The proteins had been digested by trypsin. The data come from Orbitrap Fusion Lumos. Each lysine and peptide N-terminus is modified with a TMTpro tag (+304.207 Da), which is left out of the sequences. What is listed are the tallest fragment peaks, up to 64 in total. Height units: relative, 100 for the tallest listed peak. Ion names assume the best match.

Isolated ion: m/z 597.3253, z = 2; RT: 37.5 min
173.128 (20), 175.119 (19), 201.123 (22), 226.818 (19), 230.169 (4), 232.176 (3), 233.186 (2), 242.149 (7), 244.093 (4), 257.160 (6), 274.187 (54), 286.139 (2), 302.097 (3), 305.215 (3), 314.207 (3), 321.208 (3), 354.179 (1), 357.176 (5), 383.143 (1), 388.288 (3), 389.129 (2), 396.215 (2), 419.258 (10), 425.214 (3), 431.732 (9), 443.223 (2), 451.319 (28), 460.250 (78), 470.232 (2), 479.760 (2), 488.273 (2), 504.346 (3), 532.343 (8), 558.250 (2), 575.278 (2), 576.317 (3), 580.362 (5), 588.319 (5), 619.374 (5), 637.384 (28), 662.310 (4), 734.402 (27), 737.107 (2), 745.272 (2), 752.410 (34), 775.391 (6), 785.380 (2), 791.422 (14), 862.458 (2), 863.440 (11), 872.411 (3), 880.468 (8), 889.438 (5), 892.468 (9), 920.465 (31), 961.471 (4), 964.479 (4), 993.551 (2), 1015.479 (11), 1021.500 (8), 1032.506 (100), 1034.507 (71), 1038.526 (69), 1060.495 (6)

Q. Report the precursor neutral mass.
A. Neutral mass = 2 × (m/z − 1.00728) = 1192.636 Da.

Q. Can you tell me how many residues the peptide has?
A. 8 residues.

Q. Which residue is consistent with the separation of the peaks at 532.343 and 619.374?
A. Observed 87.031, residue mass 87.032, matched to serine (S).

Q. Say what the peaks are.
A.
y1	175.119
y2	274.187
y4	460.250
y5	575.278
y6	662.310
y7	775.391
b1	419.258
b2	532.343
b3	619.374
b4	734.402
b5	791.422
b6	920.465
y2-17	257.160
y4-17	443.223
y5-17	558.250
a2	504.346
a6	892.468
precursor-18(2+)	588.319
int(GEV)	286.139
int(DGE)	302.097
int(SDGE)	389.129
whole tag	305.215

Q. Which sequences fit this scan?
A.
* NLSDGEVR [almost certain, 99%]

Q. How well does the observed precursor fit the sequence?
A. The calculated m/z is 597.3259, so the error is -1.0 ppm.

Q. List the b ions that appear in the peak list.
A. b1, b2, b3, b4, b5 and b6.

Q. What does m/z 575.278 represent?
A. m/z 575.278 is identified as y5, representing the last 5 residues (DGEVR), charge 1+.